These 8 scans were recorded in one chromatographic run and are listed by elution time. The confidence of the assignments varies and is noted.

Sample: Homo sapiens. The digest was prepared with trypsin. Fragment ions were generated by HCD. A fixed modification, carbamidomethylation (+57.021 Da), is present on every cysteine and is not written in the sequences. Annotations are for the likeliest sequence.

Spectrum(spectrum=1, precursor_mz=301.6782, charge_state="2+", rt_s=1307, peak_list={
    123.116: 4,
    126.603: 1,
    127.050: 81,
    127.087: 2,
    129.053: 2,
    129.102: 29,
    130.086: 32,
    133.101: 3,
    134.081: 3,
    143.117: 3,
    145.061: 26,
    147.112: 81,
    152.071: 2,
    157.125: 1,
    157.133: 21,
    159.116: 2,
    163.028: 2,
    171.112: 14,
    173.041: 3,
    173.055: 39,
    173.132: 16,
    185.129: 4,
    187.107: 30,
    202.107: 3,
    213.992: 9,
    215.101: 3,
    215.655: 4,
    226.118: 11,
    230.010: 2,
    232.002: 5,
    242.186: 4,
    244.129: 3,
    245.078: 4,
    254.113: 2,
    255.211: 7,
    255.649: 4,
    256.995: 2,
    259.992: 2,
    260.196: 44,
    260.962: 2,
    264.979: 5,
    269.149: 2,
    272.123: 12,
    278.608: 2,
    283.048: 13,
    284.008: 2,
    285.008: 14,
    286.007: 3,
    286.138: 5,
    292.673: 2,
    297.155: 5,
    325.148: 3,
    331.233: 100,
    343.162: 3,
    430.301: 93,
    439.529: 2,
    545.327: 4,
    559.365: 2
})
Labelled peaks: y1-H2O = 129.102; y1-NH3 = 130.086; internal VA-CO = 143.117; a2 = 145.061; y1 = 147.112; internal AI-CO = 157.133; internal VA = 171.112; b2 = 173.055; internal AI = 185.129; internal DV-CO = 187.107; internal DV = 215.101; y4²⁺ = 215.655; y2-H2O = 242.186; a3 = 244.129; b3-H2O = 254.113; y2 = 260.196; b3 = 272.123; internal DVA = 286.138; prec-H2O²⁺ = 292.673; b4-H2O = 325.148; y3 = 331.233; b4 = 343.162; y4 = 430.301; y5 = 545.327
Possible identities:
- GDVAIK | 98%
Molecular formula: C26H47N7O9

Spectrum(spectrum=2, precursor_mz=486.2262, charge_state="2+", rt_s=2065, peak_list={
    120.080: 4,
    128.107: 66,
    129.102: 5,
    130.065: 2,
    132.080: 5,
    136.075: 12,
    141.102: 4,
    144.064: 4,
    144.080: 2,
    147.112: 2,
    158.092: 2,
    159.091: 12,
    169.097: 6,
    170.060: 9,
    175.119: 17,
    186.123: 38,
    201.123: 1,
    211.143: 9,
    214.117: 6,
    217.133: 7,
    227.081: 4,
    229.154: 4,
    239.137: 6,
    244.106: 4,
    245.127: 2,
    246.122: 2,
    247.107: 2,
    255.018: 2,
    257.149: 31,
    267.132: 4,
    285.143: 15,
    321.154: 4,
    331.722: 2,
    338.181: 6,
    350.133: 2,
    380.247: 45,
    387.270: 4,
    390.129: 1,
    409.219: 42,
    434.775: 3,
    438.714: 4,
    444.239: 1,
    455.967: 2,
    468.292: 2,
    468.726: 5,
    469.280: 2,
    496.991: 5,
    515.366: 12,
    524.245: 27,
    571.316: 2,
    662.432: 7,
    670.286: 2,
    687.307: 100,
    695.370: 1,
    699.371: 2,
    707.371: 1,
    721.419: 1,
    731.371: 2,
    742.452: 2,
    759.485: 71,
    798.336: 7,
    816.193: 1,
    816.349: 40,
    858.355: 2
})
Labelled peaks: a1 = 128.107; Y immonium = 136.075; y1-NH3 = 158.092; y1 = 175.119; a2 = 257.149; b2-H2O = 267.132; b2 = 285.143; y2-NH3 = 321.154; y2 = 338.181; internal YDA = 350.133; y3 = 409.219; y4 = 524.245; y5-NH3 = 670.286; y5 = 687.307; y6-H2O = 798.336; y6 = 816.349
Possible identities:
- (+42.01)-IEYDAYR | 50%
- (+42.01)-LEYDAYR | 50%
Mass alone cannot separate the I and L versions.

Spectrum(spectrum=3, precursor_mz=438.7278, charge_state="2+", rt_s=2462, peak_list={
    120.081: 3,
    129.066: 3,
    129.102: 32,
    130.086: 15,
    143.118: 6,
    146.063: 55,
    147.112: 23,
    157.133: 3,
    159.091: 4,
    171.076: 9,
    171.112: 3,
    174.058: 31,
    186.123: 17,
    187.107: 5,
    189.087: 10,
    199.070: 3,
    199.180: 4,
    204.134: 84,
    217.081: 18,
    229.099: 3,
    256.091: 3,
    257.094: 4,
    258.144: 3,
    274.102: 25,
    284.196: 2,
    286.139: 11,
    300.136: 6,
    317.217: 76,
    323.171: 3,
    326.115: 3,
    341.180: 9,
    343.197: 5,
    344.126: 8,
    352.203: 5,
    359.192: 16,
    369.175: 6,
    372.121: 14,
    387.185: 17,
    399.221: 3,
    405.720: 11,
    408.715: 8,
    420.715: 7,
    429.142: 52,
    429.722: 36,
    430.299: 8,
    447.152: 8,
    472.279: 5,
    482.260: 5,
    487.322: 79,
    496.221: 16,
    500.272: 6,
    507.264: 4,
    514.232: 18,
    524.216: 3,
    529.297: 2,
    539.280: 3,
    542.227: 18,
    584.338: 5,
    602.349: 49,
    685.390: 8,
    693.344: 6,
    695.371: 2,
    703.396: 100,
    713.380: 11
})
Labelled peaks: y1-H2O = 129.102; y1-NH3 = 130.086; internal GI-CO = 143.118; a1 = 146.063; y1 = 147.112; internal GI = 171.112; b1 = 174.058; y2-H2O = 186.123; y2-NH3 = 187.107; internal TD-CO = 189.087; internal TD-H2O = 199.070; y2 = 204.134; internal TD = 217.081; internal TDG-H2O = 256.091; b2-H2O = 257.094; internal TDG = 274.102; internal GIL = 284.196; internal DGI = 286.139; y3 = 317.217; y7-H2O²⁺ = 343.197; y7²⁺ = 352.203; b3-H2O = 372.121; internal TDGI = 387.185; internal DGIL = 399.221; b4-H2O = 429.142; prec-H2O²⁺ = 429.722; y4 = 430.299; b4 = 447.152; y5 = 487.322; b5-H2O = 542.227; y6-H2O = 584.338; y6 = 602.349; y7-H2O = 685.390; y7 = 703.396
Possible identities:
- (+42.01)-MTDGILGK | 99%
Molecular formula: C37H65N9O13S

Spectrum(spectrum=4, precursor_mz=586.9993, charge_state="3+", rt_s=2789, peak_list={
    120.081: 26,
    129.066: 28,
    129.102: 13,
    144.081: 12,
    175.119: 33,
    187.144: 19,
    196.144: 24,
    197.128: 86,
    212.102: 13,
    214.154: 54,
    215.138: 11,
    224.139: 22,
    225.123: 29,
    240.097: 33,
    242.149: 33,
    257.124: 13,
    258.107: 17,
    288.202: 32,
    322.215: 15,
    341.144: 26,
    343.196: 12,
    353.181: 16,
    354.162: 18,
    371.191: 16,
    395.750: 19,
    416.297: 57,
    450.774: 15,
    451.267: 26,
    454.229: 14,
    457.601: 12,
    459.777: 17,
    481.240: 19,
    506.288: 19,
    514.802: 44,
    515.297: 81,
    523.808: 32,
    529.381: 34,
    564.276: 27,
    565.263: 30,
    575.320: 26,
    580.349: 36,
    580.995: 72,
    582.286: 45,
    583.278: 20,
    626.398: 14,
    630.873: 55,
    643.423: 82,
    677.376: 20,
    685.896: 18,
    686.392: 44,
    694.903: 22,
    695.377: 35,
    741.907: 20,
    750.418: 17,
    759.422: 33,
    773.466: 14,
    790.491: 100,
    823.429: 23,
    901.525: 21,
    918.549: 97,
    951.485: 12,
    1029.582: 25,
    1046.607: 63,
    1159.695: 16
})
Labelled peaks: F immonium = 120.081; y1 = 175.119; internal TL-CO = 187.144; internal TL-H2O = 197.128; a2 = 214.154; internal TL = 215.138; b2-H2O = 224.139; b2-NH3 = 225.123; internal EQ-H2O = 240.097; b2 = 242.149; internal QQ = 257.124; internal EQ = 258.107; y2 = 288.202; y5²⁺ = 322.215; a3 = 343.196; b3-H2O = 353.181; b3-NH3 = 354.162; b3 = 371.191; y6²⁺ = 395.750; y3 = 416.297; y7-NH3²⁺ = 451.267; y7²⁺ = 459.777; b4-H2O = 481.240; y8-NH3²⁺ = 515.297; y8²⁺ = 523.808; y4 = 529.381; y9²⁺ = 580.349; prec-H2O³⁺ = 580.995; b5-H2O = 582.286; y5-NH3 = 626.398; y10²⁺ = 630.873; y5 = 643.423; y11-H2O²⁺ = 685.896; y11-NH3²⁺ = 686.392; y11²⁺ = 694.903; b6-H2O = 695.377; y12-H2O²⁺ = 750.418; y12²⁺ = 759.422; y6-NH3 = 773.466; y6 = 790.491; b7-H2O = 823.429; y7-NH3 = 901.525; y7 = 918.549; b8-H2O = 951.485; y8-NH3 = 1029.582; y8 = 1046.607; y9 = 1159.695
Possible identities:
- QLEQTLQQFNIKLR | 99%
Molecular formula: C78H131N23O23

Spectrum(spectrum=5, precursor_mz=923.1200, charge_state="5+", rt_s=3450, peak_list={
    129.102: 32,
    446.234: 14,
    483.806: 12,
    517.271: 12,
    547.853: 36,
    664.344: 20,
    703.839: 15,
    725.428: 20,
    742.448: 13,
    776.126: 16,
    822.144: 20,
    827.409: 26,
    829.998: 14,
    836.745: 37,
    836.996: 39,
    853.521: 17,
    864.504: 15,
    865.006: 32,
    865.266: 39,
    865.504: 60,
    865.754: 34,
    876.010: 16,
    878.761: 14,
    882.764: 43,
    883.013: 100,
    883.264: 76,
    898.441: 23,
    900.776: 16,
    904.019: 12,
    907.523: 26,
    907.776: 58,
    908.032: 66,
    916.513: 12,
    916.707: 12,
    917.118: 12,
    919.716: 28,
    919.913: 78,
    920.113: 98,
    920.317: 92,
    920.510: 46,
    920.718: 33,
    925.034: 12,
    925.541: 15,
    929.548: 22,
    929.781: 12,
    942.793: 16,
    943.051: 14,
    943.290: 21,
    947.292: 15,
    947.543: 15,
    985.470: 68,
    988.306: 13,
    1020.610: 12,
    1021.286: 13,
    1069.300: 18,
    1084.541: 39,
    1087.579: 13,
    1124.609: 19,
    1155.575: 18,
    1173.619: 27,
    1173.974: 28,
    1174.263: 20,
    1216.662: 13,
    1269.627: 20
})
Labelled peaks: y1-H2O = 129.102; y4 = 446.234; b9²⁺ = 483.806; y5 = 517.271; b10²⁺ = 547.853; y6 = 664.344; y13²⁺ = 703.839; b7 = 725.428; b13²⁺ = 742.448; b20³⁺ = 776.126; y7 = 827.409; b8 = 853.521; b22³⁺ = 864.504; y8 = 898.441; prec-NH3⁵⁺ = 919.716; prec-NH3⁵⁺ iso1 = 919.913; prec-NH3⁵⁺ iso2 = 920.113; prec-NH3⁵⁺ iso3 = 920.317; y9 = 985.470; b27³⁺ = 1069.300; y10 = 1084.541; y11 = 1155.575; y12 = 1269.627
Possible identities:
- LRGDVAIKLKFLEENKIKVMHKQLLLFHNAVSAYFAGNQK | 90%
Molecular formula: C213H344N58O54S

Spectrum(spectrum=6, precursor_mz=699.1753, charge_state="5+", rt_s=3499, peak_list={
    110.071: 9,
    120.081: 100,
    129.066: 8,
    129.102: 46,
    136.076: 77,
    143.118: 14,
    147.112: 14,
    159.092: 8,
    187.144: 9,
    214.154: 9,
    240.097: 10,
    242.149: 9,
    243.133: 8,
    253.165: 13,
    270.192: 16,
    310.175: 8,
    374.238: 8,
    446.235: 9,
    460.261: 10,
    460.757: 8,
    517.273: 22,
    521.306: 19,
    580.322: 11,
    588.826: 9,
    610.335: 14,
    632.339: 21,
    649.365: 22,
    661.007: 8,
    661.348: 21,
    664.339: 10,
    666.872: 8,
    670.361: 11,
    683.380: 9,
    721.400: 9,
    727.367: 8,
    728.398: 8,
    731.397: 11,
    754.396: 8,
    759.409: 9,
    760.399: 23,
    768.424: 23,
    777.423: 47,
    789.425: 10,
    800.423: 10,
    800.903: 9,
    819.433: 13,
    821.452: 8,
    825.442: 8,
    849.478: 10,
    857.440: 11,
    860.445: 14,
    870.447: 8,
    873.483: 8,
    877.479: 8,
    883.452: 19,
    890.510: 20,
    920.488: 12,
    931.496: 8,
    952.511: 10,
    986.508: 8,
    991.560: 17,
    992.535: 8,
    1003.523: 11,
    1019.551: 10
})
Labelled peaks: H immonium = 110.071; F immonium = 120.081; internal AG = 129.066; y1-H2O = 129.102; Y immonium = 136.076; y1 = 147.112; a2 = 214.154; b2 = 242.149; internal LE = 243.133; y3 = 374.238; b8-H2O²⁺ = 460.261; b8-NH3²⁺ = 460.757; internal LQQF = 517.273; y4 = 521.306; b11-H2O²⁺ = 588.826; y5-NH3 = 632.339; y5 = 649.365; b12-H2O²⁺ = 670.361; y6-NH3 = 760.399; y6 = 777.423; y14²⁺ = 873.483; y7 = 890.510; b8-NH3 = 920.488; y8 = 991.560
Possible identities:
- QLLLFHNAVSAYFAGNQKQLEQTLQQFNIK | 90%
Molecular formula: C160H247N43O45

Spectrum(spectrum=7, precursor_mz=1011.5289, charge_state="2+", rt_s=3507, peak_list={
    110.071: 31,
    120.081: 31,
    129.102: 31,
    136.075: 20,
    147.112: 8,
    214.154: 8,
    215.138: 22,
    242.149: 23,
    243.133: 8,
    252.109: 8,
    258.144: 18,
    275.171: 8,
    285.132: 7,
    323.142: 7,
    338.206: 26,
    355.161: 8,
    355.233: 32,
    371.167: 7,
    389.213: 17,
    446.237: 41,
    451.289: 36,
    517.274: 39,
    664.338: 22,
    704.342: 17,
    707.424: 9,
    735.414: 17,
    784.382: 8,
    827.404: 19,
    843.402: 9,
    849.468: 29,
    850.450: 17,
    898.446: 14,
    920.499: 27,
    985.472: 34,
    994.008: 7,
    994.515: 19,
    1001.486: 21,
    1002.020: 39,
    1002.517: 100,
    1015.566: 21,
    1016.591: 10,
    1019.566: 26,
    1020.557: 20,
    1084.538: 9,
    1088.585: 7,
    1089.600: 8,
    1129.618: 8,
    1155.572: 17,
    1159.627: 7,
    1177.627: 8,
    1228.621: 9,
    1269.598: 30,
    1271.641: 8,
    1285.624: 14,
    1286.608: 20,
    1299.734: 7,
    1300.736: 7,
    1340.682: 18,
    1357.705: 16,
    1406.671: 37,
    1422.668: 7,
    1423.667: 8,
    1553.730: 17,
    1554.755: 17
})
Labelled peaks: H immonium = 110.071; F immonium = 120.081; y1-H2O = 129.102; Y immonium = 136.075; y1 = 147.112; a2 = 214.154; b2 = 242.149; internal HN = 252.109; y2-NH3 = 258.144; y2 = 275.171; internal FH = 285.132; b3-NH3 = 338.206; b3 = 355.233; internal AGNQ = 371.167; y3 = 389.213; y4 = 446.237; b4-NH3 = 451.289; y5 = 517.274; y6 = 664.338; b6-NH3 = 735.414; y7 = 827.404; b7-NH3 = 849.468; y8 = 898.446; b8-NH3 = 920.499; y9 = 985.472; prec-H2O²⁺ = 1002.020; prec-NH3²⁺ = 1002.517; b9-NH3 = 1019.566; y10 = 1084.538; y11 = 1155.572; b11-NH3 = 1177.627; y12 = 1269.598; b12-NH3 = 1340.682; b12 = 1357.705; y13 = 1406.671; y14 = 1553.730
Possible identities:
- QLLLFHNAVSAYFAGNQK at M+1 | 90%
Molecular formula: C94H141N25O25

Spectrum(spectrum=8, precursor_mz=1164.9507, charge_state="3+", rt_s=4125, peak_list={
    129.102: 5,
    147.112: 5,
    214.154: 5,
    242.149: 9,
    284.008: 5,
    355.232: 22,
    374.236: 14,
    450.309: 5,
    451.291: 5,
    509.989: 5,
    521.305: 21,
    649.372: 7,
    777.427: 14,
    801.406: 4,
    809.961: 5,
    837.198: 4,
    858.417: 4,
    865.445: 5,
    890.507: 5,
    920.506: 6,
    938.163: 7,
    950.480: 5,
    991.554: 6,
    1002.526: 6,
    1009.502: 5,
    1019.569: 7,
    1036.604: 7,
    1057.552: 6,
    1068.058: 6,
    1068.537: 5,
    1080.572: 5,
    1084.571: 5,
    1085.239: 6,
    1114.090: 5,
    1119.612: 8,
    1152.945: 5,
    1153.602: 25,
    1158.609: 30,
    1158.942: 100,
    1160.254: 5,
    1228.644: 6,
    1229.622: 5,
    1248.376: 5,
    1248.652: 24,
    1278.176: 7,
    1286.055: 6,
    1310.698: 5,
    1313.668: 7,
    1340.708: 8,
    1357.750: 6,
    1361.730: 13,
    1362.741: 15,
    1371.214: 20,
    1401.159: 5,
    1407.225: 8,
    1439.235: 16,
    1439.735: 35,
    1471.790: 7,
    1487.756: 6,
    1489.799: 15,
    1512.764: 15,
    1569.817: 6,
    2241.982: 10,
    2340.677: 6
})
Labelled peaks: y1-H2O = 129.102; y1 = 147.112; a2 = 214.154; b2 = 242.149; b3 = 355.232; y3 = 374.236; b4-H2O = 450.309; b4-NH3 = 451.291; y4 = 521.305; y5 = 649.372; y6 = 777.427; b16-NH3²⁺ = 865.445; y7 = 890.507; b8-NH3 = 920.506; y8 = 991.554; b9-NH3 = 1019.569; b9 = 1036.604; b19-NH3²⁺ = 1057.552; y18²⁺ = 1068.058; b20-NH3²⁺ = 1114.090; y9 = 1119.612; prec-H2O³⁺ = 1158.609; prec-NH3³⁺ = 1158.942; y21²⁺ = 1228.644; y10 = 1248.652; y22²⁺ = 1278.176; y23²⁺ = 1313.668; b12-NH3 = 1340.708; y11 = 1361.730; y11 iso1 = 1362.741; y25²⁺ = 1439.235; y25²⁺ iso1 = 1439.735; y12-H2O = 1471.790; b13-NH3 = 1487.756; y12 = 1489.799; y26²⁺ = 1512.764
Possible identities:
- QLLLFHNAVSAYFAGNQKQLEQTLQQFNIK at M+1 | 90%
Molecular formula: C160H247N43O45